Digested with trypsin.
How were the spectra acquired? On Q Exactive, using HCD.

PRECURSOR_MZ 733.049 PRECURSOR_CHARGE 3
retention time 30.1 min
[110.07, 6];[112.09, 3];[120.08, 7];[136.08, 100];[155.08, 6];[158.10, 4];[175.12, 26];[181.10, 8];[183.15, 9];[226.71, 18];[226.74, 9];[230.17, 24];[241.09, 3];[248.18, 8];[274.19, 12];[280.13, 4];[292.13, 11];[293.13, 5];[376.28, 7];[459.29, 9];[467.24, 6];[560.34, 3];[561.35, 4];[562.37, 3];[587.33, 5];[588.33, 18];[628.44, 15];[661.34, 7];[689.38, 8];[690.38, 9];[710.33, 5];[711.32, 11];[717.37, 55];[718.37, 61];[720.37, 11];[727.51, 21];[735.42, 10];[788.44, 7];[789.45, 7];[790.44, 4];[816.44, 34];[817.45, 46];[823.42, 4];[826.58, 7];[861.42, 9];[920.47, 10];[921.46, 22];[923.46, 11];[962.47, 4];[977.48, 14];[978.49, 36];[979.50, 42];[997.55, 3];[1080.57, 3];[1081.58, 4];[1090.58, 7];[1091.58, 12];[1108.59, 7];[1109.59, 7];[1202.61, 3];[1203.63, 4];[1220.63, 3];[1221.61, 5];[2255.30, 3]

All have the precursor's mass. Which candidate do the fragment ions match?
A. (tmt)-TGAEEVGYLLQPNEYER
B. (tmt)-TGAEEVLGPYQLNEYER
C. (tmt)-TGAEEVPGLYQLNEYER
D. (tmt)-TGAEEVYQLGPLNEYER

Answer: D

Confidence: 99%
Peak annotations:
mz,ion
112.09,immonium R-NH3
136.08,immonium Y
155.08,int(GP)
158.10,y1-NH3
175.12,y1
230.17,tag ion
292.13,int(YQ)
293.13,int(YQ) M+1
459.29,b3
467.24,y3
560.34,a4
588.33,b4
689.38,a5
710.33,y5
717.37,b5
788.44,a6
816.44,b6
823.42,y6
861.42,y14-NH3++
920.47,y7
977.48,y8
979.50,b7
1090.58,y9
1202.61,b9-H2O
1203.63,b9-NH3
1220.63,b9